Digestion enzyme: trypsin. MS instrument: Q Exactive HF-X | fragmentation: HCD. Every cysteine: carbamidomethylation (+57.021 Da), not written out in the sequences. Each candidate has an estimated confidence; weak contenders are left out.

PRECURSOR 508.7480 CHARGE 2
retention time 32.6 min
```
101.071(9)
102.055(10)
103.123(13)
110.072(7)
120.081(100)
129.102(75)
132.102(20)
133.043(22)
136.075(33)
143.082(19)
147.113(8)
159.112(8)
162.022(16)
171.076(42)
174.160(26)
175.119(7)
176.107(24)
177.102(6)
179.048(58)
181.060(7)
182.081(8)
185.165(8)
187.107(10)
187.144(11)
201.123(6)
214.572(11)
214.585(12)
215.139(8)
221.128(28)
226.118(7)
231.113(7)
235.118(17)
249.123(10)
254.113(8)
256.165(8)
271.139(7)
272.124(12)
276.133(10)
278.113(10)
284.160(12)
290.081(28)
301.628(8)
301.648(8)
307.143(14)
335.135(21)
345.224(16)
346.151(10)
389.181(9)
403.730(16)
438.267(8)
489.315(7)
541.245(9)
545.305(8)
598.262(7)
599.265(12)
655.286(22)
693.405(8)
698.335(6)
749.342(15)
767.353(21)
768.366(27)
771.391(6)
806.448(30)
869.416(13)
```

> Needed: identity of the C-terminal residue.
Lysine, symbol K.

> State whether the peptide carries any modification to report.
No.

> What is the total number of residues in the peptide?
8 residues long.

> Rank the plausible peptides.
FTLNSFCK
Est. probability: 0.99
Could also be: none

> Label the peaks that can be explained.
120.081 imm. F, 129.102 y1-18, 221.128 a2, 768.366 y6, 655.286 y5, 133.043 imm. C(cam), 307.143 y2, 869.416 y7, 249.123 b2, 541.245 y4, 147.113 y1, 231.113 b2-18

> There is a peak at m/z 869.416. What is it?
Ion y7 is the peak at m/z 869.416: the last 7 residues (TLNSFCK), charge 1+.

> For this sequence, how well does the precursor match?
The theoretical m/z is 508.7471, which gives an error of +1.7 ppm.